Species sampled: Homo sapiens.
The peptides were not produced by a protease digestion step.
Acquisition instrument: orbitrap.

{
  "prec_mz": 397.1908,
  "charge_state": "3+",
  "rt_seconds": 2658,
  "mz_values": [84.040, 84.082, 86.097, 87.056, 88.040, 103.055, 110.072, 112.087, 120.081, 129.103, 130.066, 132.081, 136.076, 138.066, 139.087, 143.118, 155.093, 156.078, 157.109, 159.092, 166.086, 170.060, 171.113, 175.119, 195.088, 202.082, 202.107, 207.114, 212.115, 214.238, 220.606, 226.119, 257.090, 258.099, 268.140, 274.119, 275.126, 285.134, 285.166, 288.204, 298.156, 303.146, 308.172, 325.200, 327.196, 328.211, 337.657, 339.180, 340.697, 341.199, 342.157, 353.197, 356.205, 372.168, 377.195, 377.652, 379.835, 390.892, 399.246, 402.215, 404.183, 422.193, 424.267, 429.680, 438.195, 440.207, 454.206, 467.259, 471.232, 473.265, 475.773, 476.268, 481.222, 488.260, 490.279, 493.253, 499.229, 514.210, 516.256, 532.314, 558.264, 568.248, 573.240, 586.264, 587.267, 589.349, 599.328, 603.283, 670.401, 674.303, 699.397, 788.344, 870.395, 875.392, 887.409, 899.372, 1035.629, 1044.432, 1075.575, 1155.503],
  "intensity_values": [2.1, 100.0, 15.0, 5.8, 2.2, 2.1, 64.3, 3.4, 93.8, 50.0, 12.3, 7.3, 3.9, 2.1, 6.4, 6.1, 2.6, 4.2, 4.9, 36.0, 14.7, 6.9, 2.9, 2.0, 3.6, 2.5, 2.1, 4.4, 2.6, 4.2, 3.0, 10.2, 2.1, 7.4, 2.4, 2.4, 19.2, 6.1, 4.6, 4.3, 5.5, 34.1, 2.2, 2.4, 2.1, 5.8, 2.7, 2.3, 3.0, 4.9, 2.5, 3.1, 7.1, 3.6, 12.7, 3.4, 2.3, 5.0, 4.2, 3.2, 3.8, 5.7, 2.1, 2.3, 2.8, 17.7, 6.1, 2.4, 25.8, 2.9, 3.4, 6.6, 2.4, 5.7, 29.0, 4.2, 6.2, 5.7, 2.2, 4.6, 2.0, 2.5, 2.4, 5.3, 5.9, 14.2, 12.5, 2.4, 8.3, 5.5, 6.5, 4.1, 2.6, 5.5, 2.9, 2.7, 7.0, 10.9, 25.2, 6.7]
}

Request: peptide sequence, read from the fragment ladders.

The precursor at m/z 397.1908 with charge 3+ has a neutral mass of 1188.551 Da.

y series, read from the C-terminus, beginning at water plus a proton (19.018):
y1 166.086: +147.068 = F
y2 303.146: +137.060 = H
y3 440.207: +137.061 = H
y4 587.267: +147.060 = F
y5 674.303: +87.036 = S
y6 788.344: +114.041 = N
y7 875.392: +87.048 = S
How far from the last y ion to MH+? 314.17 = perhaps K + W (order unknown)

b ladder, starting at 1.007 for a proton, read from the N-terminus:
b? 402.215: +401.208 = an unresolved gap
b? 516.256: +114.041 = N
b? 603.283: +87.027 = S
b? 887.409: +284.126 = perhaps F + H (order unknown)
Whole peptide (MH+, less water) minus the last b ion: 284.14 = perhaps F + H (order unknown)

That gives <314.17>SNSFHHF; these steps do not settle the rest.

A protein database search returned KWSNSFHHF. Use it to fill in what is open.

314.17 Da is KW, whose residues add up to 314.174.
Calculated mass 1188.546 Da; observed 1188.551 Da.

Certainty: firm, 99%
Annotated peaks:
mz,ion
84.082,imm K-NH3
87.056,imm N
110.072,imm H
120.081,imm F
159.092,imm W
166.086,y1
220.606,y3^2
285.134,y2-H2O
298.156,b2-NH3
303.146,y2
337.657,y5^2
372.168,int. SFH
402.215,b3
422.193,y3-H2O
429.680,y7-NH3^2
438.195,y7^2
440.207,y3
488.260,a4
499.229,b4-NH3
516.256,b4
586.264,b5-NH3
587.267,y4
603.283,b5
674.303,y5
788.344,y6
870.395,b7-NH3
875.392,y7
887.409,b7
1044.432,y8-NH3